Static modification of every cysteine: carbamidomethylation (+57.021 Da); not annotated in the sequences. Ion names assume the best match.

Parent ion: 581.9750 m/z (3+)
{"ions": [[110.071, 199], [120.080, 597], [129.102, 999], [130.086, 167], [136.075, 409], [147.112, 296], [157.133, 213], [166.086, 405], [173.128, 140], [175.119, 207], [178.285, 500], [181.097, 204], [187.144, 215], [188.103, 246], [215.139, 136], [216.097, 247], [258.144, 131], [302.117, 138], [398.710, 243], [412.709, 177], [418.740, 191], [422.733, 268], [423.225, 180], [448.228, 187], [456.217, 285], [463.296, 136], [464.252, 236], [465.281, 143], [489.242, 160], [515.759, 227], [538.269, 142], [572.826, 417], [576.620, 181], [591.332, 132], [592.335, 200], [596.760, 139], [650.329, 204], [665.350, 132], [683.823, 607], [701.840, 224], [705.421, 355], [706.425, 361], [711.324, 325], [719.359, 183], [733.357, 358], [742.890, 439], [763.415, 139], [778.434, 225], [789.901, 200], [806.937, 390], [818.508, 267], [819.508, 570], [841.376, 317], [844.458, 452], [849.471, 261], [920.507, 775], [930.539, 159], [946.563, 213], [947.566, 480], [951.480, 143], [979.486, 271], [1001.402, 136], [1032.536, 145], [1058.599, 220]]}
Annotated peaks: 110.07 [Imm-H], 120.08 [Imm-F], 129.10 [y1-H2O], 130.09 [y1-NH3], 147.11 [y1], 258.14 [y2-H2O], 412.71 [b7 2+], 423.23 [y3], 448.23 [b8 2+], 665.35 [y5], 711.32 [b6], 742.89 [y13 2+], 778.43 [y6], 806.94 [y14 2+], 849.47 [y7], 920.51 [y8]
First choice: MKEANHLAAIEIFEK
Match probability: 0.99
Modifications: none; Molecular formula: C78H126N20O23S; Precursor error: +0.4 ppm; Cleavages seen: 9 of 14; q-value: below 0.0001; From protein: NEDD4-binding protein 2 (N4BP2, Q86UW6); Position in protein: 1666-1680; Precursor neutral mass: 1742.903 Da

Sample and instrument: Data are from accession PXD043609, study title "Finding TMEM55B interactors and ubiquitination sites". Biological source: Homo sapiens. Protein digestion was performed with trypsin. Tandem mass spectra were obtained on Orbitrap Fusion Lumos by means of HCD fragmentation.